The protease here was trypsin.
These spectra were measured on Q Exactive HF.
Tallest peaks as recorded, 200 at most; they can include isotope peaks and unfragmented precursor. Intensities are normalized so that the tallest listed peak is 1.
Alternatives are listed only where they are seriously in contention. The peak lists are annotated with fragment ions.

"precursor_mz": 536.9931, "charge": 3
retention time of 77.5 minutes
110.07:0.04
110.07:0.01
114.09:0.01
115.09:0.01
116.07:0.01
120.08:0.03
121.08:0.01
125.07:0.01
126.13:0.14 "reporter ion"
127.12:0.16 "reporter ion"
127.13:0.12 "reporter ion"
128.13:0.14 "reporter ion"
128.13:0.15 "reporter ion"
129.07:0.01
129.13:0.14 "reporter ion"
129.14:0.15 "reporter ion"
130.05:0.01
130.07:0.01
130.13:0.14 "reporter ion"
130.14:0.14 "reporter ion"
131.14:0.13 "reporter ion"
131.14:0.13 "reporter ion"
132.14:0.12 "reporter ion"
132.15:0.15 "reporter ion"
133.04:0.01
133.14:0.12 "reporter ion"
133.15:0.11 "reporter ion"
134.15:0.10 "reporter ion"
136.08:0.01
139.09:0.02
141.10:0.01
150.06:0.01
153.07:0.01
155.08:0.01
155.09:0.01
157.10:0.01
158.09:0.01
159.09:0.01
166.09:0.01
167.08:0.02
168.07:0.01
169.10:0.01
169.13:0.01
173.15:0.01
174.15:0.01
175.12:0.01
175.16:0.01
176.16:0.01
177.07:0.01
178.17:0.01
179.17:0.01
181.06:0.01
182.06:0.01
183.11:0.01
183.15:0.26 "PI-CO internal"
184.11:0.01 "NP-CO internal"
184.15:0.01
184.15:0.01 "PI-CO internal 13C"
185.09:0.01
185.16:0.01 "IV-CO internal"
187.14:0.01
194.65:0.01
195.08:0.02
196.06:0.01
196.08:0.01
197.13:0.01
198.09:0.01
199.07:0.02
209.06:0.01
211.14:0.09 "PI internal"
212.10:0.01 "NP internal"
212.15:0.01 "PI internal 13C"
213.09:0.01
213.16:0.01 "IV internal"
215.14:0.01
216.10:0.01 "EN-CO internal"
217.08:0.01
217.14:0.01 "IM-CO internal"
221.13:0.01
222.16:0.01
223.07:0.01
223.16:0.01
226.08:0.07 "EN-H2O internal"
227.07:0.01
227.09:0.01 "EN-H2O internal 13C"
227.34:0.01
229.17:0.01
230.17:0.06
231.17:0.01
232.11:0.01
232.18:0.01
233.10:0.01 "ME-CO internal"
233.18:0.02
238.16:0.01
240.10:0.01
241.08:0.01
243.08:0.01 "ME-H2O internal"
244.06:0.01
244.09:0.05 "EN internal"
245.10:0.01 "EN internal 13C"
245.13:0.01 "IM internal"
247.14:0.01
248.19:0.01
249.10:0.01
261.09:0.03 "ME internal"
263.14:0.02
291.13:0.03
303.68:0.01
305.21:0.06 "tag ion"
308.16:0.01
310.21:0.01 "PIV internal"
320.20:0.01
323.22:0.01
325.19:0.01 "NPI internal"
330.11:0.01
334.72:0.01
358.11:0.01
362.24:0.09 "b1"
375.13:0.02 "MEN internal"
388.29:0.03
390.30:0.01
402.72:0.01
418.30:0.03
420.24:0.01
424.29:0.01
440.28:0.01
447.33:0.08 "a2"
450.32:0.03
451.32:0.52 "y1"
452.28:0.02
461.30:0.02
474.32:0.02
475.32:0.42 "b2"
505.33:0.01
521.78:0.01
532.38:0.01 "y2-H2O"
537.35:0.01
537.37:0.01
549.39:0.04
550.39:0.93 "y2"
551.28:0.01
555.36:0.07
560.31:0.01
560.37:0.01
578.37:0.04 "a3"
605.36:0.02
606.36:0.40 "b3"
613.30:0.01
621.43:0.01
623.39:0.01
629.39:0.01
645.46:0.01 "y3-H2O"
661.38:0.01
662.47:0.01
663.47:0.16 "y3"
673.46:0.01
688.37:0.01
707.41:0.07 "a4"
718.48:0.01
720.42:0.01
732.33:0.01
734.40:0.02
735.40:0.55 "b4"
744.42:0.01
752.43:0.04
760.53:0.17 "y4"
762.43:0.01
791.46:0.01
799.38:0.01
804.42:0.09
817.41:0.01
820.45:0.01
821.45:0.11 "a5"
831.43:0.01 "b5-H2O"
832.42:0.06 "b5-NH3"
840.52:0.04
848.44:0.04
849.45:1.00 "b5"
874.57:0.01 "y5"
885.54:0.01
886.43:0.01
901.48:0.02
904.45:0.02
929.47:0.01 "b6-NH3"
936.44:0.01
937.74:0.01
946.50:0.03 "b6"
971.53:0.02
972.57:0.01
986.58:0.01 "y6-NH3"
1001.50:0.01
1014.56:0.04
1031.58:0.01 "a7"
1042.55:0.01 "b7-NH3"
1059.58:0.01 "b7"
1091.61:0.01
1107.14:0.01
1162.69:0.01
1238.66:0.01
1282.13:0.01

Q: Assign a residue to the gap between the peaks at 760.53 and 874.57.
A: The match is asparagine (N): gap 114.04, residue mass 114.04.

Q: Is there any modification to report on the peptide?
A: Yep: a TMTpro tag on the N-terminus and a TMTpro tag on K9.

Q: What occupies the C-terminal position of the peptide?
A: Lysine [K].

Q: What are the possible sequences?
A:
1. (+304.21)-GIMENPIVK(+304.21) | secure, 99%

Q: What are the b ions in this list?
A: b1, b2, b3, b4, b5, b6 and b7.

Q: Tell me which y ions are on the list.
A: y1, y2, y3, y4 and y5.